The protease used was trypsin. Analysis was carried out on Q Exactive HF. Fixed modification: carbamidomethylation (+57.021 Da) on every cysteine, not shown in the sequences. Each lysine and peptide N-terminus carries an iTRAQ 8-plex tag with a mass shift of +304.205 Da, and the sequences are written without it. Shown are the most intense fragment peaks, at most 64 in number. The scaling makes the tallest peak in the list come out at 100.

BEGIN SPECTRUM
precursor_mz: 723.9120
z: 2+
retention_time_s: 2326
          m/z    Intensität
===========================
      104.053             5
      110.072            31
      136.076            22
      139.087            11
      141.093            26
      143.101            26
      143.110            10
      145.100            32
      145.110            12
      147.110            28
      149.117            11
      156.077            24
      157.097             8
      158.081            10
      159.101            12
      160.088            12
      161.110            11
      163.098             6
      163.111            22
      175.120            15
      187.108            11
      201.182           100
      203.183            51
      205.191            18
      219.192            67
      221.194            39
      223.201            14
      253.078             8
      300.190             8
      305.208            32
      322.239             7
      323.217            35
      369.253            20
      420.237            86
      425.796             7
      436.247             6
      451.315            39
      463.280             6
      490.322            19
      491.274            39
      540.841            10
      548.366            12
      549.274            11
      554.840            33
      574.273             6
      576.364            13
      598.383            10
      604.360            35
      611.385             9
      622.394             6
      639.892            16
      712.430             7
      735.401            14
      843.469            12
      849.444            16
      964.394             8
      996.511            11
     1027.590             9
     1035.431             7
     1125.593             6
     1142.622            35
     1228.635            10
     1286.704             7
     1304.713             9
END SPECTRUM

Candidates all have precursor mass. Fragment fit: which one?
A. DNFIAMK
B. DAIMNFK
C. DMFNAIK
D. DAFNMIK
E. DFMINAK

DAIMNFK (B). Matching b and y ions: 4 for A, 11 for B, 4 for C, 5 for D and 4 for E.

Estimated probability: 0.99
Annotation: 451.315 (y1) | 598.383 (y2) | 712.430 (y3) | 843.469 (y4) | 1027.590 (y6) | 420.237 (b1) | 491.274 (b2) | 604.360 (b3) | 735.401 (b4) | 849.444 (b5) | 996.511 (b6) | 463.280 (a2) | 576.364 (a3) | 104.053 (imm(M))